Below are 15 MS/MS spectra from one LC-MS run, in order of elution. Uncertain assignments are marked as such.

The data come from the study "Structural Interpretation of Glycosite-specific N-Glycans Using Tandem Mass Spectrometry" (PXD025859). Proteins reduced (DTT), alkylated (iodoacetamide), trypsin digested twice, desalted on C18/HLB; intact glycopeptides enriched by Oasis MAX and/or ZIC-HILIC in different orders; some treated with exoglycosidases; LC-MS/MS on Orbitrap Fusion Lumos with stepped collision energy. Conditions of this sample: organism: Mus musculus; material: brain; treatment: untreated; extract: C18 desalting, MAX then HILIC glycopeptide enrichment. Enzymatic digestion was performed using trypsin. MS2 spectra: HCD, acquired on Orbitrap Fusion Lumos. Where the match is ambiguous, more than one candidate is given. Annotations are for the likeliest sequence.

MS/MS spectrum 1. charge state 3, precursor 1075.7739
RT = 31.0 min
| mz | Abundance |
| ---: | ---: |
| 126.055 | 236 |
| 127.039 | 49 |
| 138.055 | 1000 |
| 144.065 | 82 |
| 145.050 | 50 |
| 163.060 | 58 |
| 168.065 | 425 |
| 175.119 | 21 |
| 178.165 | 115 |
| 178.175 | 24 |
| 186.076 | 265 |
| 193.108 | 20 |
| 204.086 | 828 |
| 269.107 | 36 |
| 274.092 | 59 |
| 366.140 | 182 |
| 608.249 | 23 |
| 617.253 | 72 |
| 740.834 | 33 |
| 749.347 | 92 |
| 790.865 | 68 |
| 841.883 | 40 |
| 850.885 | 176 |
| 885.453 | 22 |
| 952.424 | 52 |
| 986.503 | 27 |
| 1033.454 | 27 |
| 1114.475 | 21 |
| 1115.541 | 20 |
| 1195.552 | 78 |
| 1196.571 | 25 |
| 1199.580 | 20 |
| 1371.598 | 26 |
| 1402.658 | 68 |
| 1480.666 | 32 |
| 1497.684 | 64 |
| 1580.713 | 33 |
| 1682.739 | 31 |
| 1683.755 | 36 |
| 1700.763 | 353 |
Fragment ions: 175.119 (y1 +R) | 885.453 (y8) | 986.503 (y9 +T) | 1115.541 (y10 +E) | 269.107 (b2 +HM) | 138.055 (oxonium HexNAc fragment) | 144.065 (oxonium HexNAc fragment) | 168.065 (oxonium HexNAc-2H2O) | 186.076 (oxonium HexNAc-H2O) | 204.086 (oxonium HexNAc) | 366.140 (oxonium HexHexNAc) | 749.347 (Y0²⁺) | 850.885 (Y1²⁺) | 952.424 (Y2²⁺) | 1033.454 (Y3²⁺) | 1114.475 (Y4²⁺) | 1497.684 (Y0) | 1700.763 (Y1)
Plausible peptides:
  HMNETSHTQGSLR plus an N-glycan near 1728 Da; its composition is open 90%

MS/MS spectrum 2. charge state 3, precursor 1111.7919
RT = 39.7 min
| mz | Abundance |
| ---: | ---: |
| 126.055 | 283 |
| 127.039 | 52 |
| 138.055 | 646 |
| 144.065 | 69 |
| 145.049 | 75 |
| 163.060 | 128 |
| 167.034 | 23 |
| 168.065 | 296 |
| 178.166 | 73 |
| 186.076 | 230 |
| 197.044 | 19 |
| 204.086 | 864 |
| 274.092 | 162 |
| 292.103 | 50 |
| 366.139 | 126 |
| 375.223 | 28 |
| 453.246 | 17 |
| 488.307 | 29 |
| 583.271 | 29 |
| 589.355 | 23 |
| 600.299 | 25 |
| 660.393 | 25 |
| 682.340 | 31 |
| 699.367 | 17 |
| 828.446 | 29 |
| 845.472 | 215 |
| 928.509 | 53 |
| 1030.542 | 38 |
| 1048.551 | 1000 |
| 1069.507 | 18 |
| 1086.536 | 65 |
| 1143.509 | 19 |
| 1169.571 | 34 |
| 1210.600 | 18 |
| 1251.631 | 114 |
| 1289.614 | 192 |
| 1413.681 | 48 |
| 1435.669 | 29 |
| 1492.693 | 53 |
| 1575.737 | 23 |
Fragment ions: none made
Plausible peptides: no confident match

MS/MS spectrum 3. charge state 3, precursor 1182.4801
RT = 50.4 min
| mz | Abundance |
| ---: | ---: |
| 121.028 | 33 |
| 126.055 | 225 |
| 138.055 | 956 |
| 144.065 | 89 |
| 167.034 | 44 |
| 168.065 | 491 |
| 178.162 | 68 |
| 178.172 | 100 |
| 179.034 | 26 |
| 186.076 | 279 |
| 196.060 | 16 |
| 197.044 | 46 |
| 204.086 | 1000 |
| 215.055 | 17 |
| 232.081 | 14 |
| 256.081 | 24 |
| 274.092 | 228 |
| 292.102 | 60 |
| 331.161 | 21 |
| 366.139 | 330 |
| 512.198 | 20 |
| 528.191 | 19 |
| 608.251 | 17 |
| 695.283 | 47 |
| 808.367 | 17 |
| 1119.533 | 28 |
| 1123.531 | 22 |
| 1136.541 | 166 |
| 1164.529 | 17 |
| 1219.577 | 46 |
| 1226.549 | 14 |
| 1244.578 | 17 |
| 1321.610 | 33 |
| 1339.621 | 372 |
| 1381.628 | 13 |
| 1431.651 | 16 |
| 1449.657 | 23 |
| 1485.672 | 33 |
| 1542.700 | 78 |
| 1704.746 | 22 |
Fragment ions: 608.251 (y6) | 695.283 (y7 +S) | 808.367 (y8 +I) | 138.055 (oxonium HexNAc fragment) | 144.065 (oxonium HexNAc fragment) | 168.065 (oxonium HexNAc-2H2O) | 186.076 (oxonium HexNAc-H2O) | 204.086 (oxonium HexNAc) | 274.092 (oxonium NeuAc-H2O) | 292.102 (oxonium NeuAc) | 366.139 (oxonium HexHexNAc) | 512.198 (oxonium HexHexNAcFuc) | 528.191 (oxonium Hex2HexNAc) | 1136.541 (Y0) | 1339.621 (Y1) | 1485.672 (Y1+Fuc) | 1542.700 (Y2) | 1704.746 (Y3)
Plausible peptides:
  ITNISSDDSGK carrying about 2409 Da of N-glycan of unsettled composition 90%

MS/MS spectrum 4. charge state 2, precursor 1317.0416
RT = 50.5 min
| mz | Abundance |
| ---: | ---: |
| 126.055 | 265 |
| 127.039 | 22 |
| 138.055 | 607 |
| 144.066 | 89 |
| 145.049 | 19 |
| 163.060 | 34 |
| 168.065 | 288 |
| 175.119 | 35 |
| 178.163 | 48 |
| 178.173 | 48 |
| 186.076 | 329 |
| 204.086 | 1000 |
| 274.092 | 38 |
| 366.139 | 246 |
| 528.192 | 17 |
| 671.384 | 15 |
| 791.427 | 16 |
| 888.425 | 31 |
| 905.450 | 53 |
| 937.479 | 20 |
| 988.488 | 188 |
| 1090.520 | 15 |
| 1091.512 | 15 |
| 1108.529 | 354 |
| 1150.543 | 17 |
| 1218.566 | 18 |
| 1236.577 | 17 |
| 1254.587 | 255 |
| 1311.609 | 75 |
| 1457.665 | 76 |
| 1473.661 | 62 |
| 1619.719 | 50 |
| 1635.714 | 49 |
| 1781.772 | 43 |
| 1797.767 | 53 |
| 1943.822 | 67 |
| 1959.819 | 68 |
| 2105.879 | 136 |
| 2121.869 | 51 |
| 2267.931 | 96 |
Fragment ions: none made
Plausible peptides: no reliable match

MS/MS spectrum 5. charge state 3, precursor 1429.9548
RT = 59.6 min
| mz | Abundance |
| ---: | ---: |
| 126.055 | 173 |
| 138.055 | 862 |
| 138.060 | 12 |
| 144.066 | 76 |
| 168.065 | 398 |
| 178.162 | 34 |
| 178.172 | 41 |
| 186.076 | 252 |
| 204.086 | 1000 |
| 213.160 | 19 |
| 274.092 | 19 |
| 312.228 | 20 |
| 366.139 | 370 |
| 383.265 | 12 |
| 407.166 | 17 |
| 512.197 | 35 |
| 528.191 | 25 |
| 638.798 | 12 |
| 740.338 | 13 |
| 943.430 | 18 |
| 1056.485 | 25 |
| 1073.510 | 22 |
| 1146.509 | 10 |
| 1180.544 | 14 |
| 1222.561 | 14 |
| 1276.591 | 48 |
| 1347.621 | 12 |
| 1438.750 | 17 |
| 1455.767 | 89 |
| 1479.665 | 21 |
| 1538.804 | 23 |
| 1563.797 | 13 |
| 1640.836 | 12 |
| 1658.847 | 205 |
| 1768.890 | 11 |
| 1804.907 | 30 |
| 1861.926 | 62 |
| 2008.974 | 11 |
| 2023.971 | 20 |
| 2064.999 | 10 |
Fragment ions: 1073.510 (y10) | 213.160 (b2 +VL) | 312.228 (b3 +V) | 383.265 (b4 +A) | 1056.485 (y10-NH3) | 138.055 (oxonium HexNAc fragment) | 144.066 (oxonium HexNAc fragment) | 168.065 (oxonium HexNAc-2H2O) | 186.076 (oxonium HexNAc-H2O) | 204.086 (oxonium HexNAc) | 366.139 (oxonium HexHexNAc) | 512.197 (oxonium HexHexNAcFuc) | 528.191 (oxonium Hex2HexNAc) | 1455.767 (Y0) | 1658.847 (Y1) | 1804.907 (Y1+Fuc) | 1861.926 (Y2) | 2023.971 (Y3)
Plausible peptides:
  VLVAPPSEEANTTK carrying about 2832 Da of N-glycan of unsettled composition 90%

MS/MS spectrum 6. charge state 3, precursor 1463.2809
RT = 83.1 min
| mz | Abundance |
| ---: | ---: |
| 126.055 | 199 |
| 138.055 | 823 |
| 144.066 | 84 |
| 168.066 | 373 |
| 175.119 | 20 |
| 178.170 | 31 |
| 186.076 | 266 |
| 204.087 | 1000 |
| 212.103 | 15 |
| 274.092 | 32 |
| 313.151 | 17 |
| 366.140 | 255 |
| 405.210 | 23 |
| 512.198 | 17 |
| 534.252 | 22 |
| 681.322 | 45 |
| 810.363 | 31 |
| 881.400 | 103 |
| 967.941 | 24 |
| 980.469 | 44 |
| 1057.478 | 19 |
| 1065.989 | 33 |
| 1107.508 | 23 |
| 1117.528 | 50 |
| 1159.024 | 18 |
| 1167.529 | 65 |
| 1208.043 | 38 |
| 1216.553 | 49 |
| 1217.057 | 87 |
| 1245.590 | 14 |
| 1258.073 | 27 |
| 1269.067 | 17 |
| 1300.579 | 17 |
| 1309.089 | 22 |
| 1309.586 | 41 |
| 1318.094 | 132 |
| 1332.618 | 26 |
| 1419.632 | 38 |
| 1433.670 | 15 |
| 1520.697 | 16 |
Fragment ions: 175.119 (y1 +R) | 405.210 (y3 +TE) | 534.252 (y4 +E) | 681.322 (y5 +F) | 810.363 (y6 +E) | 881.400 (y7 +A) | 980.469 (y8 +V) | 1117.528 (y9 +H) | 1245.590 (y10 +Q) | 1332.618 (y11 +S) | 1433.670 (y12 +T) | 1520.697 (y13 +S) | 1065.989 (y19²⁺) | 1057.478 (y19-NH3²⁺) | 138.055 (oxonium HexNAc fragment) | 144.066 (oxonium HexNAc fragment) | 168.066 (oxonium HexNAc-2H2O) | 186.076 (oxonium HexNAc-H2O) | 204.087 (oxonium HexNAc) | 366.140 (oxonium HexHexNAc) | 512.198 (oxonium HexHexNAcFuc) | 1216.553 (Y0²⁺) | 1318.094 (Y1²⁺) | 1419.632 (Y2²⁺) | 212.103 (int PN) | 313.151 (int PNT) | 1217.057 (Y0²⁺ isotope)
Plausible peptides:
  SDVPNTSPNSTSQHVAEFETER plus an N-glycan near 1956 Da; its composition is open 90%

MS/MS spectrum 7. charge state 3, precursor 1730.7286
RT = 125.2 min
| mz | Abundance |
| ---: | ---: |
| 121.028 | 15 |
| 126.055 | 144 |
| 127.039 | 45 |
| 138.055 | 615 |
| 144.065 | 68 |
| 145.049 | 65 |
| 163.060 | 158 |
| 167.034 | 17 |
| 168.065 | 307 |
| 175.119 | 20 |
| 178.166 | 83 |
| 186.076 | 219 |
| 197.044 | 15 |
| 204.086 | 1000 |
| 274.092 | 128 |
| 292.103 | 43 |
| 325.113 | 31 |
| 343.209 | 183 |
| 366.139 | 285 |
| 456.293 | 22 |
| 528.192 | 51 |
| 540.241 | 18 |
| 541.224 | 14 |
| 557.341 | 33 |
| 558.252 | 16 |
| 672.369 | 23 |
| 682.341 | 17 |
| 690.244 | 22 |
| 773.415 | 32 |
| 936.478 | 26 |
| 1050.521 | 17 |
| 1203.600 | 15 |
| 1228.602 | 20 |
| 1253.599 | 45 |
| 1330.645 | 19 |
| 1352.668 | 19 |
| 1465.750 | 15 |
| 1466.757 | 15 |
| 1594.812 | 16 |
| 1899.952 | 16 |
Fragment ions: none made
Plausible peptides: no confident match

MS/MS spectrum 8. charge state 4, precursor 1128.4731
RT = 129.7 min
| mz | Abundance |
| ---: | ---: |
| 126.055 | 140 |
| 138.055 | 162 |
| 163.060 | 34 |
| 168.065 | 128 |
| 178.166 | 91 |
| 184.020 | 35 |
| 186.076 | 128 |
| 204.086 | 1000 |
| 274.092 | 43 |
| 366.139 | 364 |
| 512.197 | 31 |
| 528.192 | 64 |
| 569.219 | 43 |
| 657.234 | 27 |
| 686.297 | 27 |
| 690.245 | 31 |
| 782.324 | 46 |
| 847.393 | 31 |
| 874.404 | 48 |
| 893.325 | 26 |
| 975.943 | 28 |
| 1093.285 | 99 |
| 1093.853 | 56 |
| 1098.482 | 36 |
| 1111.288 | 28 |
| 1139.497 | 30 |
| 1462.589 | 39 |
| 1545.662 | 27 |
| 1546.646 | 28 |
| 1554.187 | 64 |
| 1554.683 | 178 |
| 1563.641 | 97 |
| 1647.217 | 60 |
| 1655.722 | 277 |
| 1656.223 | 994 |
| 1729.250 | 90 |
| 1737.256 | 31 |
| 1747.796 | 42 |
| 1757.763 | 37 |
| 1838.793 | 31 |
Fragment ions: none made
Plausible peptides: no reliable match

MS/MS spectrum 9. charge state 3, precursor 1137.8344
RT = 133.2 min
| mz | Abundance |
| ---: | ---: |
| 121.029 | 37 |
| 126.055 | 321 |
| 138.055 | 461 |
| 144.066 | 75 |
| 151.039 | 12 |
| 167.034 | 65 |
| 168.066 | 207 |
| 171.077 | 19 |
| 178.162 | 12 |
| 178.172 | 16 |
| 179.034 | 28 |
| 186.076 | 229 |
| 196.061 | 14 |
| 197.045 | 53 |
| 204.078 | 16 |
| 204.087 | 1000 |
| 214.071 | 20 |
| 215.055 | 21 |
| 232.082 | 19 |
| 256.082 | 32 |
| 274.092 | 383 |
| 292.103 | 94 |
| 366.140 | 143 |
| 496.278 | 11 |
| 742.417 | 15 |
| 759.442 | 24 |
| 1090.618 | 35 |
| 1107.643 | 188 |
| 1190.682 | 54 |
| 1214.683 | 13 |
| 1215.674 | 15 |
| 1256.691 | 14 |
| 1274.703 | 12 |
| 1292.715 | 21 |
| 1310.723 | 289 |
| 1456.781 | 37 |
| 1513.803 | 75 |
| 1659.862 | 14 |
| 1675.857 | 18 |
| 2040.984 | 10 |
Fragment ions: 496.278 (y4) | 759.442 (b7) | 742.417 (b7-NH3) | 138.055 (oxonium HexNAc fragment) | 144.066 (oxonium HexNAc fragment) | 168.066 (oxonium HexNAc-2H2O) | 186.076 (oxonium HexNAc-H2O) | 204.087 (oxonium HexNAc) | 274.092 (oxonium NeuAc-H2O) | 292.103 (oxonium NeuAc) | 366.140 (oxonium HexHexNAc) | 1107.643 (Y0) | 1310.723 (Y1) | 1456.781 (Y1+Fuc) | 1513.803 (Y2) | 1659.862 (Y2+Fuc) | 1675.857 (Y3)
Plausible peptides:
  VLTLAN(+2303.84)FTTK 90%

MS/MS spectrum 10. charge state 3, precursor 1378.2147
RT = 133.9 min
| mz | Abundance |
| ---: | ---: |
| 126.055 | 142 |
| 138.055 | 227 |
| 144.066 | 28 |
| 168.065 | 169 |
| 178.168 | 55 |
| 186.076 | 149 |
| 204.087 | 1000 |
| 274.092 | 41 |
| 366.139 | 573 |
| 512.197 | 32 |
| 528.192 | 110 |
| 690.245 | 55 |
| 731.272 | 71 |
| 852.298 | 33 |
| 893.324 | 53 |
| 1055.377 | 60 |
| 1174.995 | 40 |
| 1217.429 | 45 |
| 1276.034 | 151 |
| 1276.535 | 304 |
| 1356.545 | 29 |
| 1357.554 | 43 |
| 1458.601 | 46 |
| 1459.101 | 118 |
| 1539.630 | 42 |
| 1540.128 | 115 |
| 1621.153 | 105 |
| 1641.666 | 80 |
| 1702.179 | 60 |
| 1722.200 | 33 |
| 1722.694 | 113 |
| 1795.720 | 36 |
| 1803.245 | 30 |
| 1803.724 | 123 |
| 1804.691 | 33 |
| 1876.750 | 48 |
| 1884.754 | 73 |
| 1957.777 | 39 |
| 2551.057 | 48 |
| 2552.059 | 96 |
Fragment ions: none made
Plausible peptides: unknown

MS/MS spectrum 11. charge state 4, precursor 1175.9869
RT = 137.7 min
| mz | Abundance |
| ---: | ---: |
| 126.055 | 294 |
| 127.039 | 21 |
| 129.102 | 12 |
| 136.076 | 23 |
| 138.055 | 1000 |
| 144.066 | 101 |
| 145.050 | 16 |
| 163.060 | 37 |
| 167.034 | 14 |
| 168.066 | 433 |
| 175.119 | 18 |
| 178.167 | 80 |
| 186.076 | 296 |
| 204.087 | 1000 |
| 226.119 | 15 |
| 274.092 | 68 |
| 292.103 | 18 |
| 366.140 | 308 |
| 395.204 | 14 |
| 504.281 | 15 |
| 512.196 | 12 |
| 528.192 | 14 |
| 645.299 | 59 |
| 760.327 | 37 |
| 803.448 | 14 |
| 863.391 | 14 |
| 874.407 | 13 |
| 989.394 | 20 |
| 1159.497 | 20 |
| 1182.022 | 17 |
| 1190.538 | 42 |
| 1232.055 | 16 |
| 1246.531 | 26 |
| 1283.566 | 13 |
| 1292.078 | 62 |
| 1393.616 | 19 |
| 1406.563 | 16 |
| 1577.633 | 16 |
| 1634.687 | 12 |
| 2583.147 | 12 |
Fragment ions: 175.119 (y1 +R) | 395.204 (y3 +GY) | 645.299 (y5 +SY) | 760.327 (y6 +D) | 989.394 (y8 +ND) | 1159.497 (y10 +GL) | 1246.531 (y11 +S) | 1406.563 (y12 +C(+57.02)) | 1577.633 (y14 +GN) | 504.281 (b4) | 803.448 (b6 +WL) | 138.055 (oxonium HexNAc fragment) | 144.066 (oxonium HexNAc fragment) | 168.066 (oxonium HexNAc-2H2O) | 186.076 (oxonium HexNAc-H2O) | 204.087 (oxonium HexNAc) | 366.140 (oxonium HexHexNAc) | 512.196 (oxonium HexHexNAcFuc) | 528.192 (oxonium Hex2HexNAc) | 1190.538 (Y0²⁺) | 1292.078 (Y1²⁺) | 1393.616 (Y2²⁺) | 2583.147 (Y1) | 136.076 (immonium Y)
Plausible peptides:
  FKLDWLGNC(+57.02)SGLNDDSYGYR with an N-glycan of about 2321 Da, composition not settled 90%

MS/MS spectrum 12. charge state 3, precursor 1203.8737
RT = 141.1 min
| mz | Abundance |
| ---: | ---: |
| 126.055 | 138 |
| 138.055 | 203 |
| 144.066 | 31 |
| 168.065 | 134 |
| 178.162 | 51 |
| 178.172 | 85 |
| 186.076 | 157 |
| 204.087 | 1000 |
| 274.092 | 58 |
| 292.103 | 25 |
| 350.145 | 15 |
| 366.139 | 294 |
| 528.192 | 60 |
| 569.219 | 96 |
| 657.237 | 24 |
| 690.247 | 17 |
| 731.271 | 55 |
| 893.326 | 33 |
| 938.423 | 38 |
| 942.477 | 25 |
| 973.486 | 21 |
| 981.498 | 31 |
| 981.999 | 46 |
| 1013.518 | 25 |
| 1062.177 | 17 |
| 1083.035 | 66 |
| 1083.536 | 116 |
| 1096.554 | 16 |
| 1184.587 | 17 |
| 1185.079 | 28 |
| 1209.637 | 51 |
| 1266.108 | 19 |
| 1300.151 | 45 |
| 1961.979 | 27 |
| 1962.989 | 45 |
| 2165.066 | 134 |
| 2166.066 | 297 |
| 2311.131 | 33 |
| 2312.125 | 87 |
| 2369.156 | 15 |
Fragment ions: none made
Plausible peptides: no reliable match

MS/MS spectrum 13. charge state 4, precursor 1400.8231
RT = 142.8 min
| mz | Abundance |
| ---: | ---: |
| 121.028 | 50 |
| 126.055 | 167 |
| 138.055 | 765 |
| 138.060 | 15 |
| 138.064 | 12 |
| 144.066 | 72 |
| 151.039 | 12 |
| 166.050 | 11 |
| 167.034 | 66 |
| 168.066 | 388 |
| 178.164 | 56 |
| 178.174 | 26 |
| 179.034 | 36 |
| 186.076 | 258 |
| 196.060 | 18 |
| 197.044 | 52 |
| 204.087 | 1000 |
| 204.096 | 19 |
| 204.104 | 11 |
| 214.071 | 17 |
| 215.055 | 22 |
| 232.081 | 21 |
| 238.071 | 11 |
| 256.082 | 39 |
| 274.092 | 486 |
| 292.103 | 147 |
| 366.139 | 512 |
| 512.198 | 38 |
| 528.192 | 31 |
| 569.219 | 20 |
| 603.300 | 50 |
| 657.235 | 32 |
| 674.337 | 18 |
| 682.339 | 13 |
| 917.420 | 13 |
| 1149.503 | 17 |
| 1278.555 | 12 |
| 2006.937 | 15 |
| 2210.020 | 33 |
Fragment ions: 603.300 (y5) | 674.337 (y6 +A) | 917.420 (y8 +NE) | 1149.503 (y10 +TM) | 1278.555 (y11 +E) | 138.055 (oxonium HexNAc fragment) | 144.066 (oxonium HexNAc fragment) | 168.066 (oxonium HexNAc-2H2O) | 186.076 (oxonium HexNAc-H2O) | 204.087 (oxonium HexNAc) | 274.092 (oxonium NeuAc-H2O) | 292.103 (oxonium NeuAc) | 366.139 (oxonium HexHexNAc) | 512.198 (oxonium HexHexNAcFuc) | 528.192 (oxonium Hex2HexNAc) | 657.235 (oxonium HexHexNAcNeuAc) | 2006.937 (Y0) | 2210.020 (Y1)
Plausible peptides:
  AVISMLNETMNEAPEETK plus an N-glycan near 3592 Da; its composition is open, taking the precursor as the M+1 isotope peak 90%

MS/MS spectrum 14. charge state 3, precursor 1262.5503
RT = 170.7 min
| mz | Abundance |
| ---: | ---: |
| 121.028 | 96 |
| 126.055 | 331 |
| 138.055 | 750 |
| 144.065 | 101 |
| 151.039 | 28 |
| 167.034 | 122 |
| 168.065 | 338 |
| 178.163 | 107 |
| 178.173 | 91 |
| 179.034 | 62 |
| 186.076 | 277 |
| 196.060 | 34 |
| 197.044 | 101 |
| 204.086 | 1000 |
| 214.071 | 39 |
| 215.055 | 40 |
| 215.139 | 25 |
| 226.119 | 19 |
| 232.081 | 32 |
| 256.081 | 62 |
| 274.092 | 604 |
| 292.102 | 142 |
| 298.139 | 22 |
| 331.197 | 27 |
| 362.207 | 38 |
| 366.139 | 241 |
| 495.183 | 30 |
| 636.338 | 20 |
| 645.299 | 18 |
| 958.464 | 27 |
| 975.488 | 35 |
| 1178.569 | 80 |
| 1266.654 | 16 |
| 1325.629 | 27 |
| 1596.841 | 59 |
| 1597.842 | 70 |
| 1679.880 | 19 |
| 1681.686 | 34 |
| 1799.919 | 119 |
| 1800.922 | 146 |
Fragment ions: 331.197 (y3 +PSK) | 636.338 (y6 +TGF) | 975.488 (y9 +PNQ) | 215.139 (b2 +TL) | 362.207 (b3 +F) | 1266.654 (b11) | 958.464 (y9-NH3) | 138.055 (oxonium HexNAc fragment) | 144.065 (oxonium HexNAc fragment) | 168.065 (oxonium HexNAc-2H2O) | 186.076 (oxonium HexNAc-H2O) | 204.086 (oxonium HexNAc) | 274.092 (oxonium NeuAc-H2O) | 292.102 (oxonium NeuAc) | 366.139 (oxonium HexHexNAc) | 1596.841 (Y0) | 1799.919 (Y1) | 645.299 (int PNQTGF) | 1597.842 (Y0 isotope) | 1800.922 (Y1 isotope)
Plausible peptides:
  TLFLFPN(+2188.78)QTGFPSK 90%

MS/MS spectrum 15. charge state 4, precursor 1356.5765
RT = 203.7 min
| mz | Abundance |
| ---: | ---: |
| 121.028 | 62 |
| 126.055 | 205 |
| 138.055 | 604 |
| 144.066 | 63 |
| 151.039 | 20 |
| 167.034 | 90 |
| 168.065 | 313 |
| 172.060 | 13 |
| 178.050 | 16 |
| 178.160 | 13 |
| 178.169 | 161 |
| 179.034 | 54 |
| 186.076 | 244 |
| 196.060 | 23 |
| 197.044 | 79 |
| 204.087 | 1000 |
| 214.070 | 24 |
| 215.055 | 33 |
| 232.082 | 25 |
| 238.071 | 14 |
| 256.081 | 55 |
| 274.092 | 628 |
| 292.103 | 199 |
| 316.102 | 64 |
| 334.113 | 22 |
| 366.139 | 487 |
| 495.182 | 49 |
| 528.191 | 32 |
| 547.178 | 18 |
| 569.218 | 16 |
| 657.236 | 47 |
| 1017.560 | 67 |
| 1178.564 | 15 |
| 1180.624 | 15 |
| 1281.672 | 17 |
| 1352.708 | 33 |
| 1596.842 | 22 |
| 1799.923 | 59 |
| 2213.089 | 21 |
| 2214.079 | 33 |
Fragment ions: none made
Plausible peptides: no confident match